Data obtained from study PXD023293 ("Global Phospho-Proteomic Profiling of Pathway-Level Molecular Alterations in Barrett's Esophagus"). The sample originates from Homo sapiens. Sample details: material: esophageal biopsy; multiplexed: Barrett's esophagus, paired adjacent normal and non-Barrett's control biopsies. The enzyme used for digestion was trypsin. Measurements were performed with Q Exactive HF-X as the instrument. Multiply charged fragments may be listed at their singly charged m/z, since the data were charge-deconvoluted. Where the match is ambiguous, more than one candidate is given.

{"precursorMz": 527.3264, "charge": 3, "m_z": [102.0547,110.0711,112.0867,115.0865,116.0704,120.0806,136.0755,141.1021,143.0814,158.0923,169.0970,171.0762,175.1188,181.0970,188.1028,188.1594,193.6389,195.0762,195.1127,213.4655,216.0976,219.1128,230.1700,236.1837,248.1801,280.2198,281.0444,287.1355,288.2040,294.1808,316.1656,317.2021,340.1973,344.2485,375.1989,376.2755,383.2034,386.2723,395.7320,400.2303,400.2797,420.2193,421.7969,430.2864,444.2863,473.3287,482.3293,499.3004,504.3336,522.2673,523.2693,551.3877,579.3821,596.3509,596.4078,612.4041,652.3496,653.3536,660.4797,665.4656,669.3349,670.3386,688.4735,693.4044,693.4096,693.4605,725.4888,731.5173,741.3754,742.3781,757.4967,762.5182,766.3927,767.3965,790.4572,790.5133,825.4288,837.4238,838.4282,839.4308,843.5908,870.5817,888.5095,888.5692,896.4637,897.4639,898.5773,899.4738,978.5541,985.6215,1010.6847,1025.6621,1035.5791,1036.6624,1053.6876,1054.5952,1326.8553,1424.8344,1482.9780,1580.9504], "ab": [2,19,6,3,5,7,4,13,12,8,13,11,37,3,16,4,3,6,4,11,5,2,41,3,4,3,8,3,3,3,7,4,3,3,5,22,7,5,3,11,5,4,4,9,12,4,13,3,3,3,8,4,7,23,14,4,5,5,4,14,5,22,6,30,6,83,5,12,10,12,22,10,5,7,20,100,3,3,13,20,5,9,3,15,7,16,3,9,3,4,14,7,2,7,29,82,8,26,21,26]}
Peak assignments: 112.0867 (Imm-R-NH3); 158.0923 (y(1)-NH3); 175.1188 (y(1)); 193.6389 (b(1)²⁺); 230.1700 (whole tag); 294.1808 (int. PPV); 383.2034 (y(4)-NH3); 386.2723 (b(1)); 395.7320 (y(8)²⁺); 400.2303 (y(4)); 444.2863 (b(6)²⁺); 482.3293 (b(2)-NH3); 499.3004 (y(5)); 579.3821 (b(3)-NH3); 596.3509 (y(6)); 596.4078 (b(3)); 665.4656 (a(4)); 693.4044 (y(7)); 693.4605 (b(4)); 762.5182 (a(5)); 790.4572 (y(8)); 790.5133 (b(5))
Best match: (tmt)-RIPPPPPPVPAGR
Conf.: 0.99
Mods: a TMT 6/10/11-plex tag on the N-terminus; Chemical formula: C71[13C]4H123N20[15N]O16; Share of listed intensity explained: 39%; Backbone bonds with an ion: 9 of 12; From protein: Vacuolar protein sorting-associated protein 37B (VPS37B, Q9H9H4); Protein's organism: Homo sapiens; Observed mass: 1578.957 Da